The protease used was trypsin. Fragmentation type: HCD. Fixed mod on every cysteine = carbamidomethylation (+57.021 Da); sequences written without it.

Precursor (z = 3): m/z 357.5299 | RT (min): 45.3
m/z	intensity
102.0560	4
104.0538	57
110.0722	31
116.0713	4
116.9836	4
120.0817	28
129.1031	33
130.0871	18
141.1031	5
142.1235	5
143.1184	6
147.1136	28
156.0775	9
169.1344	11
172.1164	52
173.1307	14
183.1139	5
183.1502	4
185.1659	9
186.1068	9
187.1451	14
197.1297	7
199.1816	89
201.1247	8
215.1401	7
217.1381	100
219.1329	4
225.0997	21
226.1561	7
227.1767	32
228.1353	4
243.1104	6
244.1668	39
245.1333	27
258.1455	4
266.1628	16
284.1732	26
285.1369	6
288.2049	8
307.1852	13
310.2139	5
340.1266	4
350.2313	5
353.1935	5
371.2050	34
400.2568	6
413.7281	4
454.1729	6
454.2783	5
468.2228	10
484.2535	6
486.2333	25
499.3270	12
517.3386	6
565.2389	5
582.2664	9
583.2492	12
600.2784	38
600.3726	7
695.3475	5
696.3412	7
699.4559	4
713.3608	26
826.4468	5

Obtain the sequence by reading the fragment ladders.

Converting the precursor at m/z 357.5299 (3+) to neutral mass gives 1069.568 Da.

Stepping through the y ions from the C-terminus, beginning from water plus a proton (19.018):
y1 147.1136: +128.0958 = K
y2 284.1732: +137.0596 = H
y3 371.2050: +87.0318 = S
y4 486.2333: +115.0283 = a mass that would fit D
y5 600.2784: +114.0451 = N
y6 713.3608: +113.0824 = L/I
y7 826.4468: +113.0860 = L/I
Mass difference, last y ion to MH+: 244.13 = a gap that could be F + P, or L/I + M

Result: <gap 244.13>LLN<gap 115.0283>SHK, incomplete where a mass is shown. Leu and Ile weigh the same, so both are written L.

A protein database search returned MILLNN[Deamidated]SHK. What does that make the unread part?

244.13: MI, 244.125 by calculation
115.0283: N[Deamidated], 115.027 by calculation
Peptide mass: 1069.559 Da (calculated).

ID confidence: 98%
Interpreted peaks: 217.1381 = a(2) | 199.1816 = IL-CO internal | 104.0538 = M immonium | 600.2784 = y(5) | 371.2050 = y(3) | 129.1031 = y(1)-H2O | 227.1767 = IL internal | 110.0722 = H immonium | 147.1136 = y(1) | 245.1333 = b(2) | 284.1732 = y(2) | 713.3608 = y(6) | 486.2333 = y(4) | 225.0997 = SH internal | 130.0871 = y(1)-NH3 | 266.1628 = y(2)-H2O | 583.2492 = y(5)-NH3 | 468.2228 = y(4)-H2O | 186.1068 = y(3)++ | 582.2664 = y(5)-H2O | 696.3412 = y(6)-NH3 | 454.1729 = NN[Deamidated]SH internal | 353.1935 = y(3)-H2O | 826.4468 = y(7) | 695.3475 = y(6)-H2O | 413.7281 = y(7)++ | 340.1266 = N[Deamidated]SH internal | 228.1353 = LN internal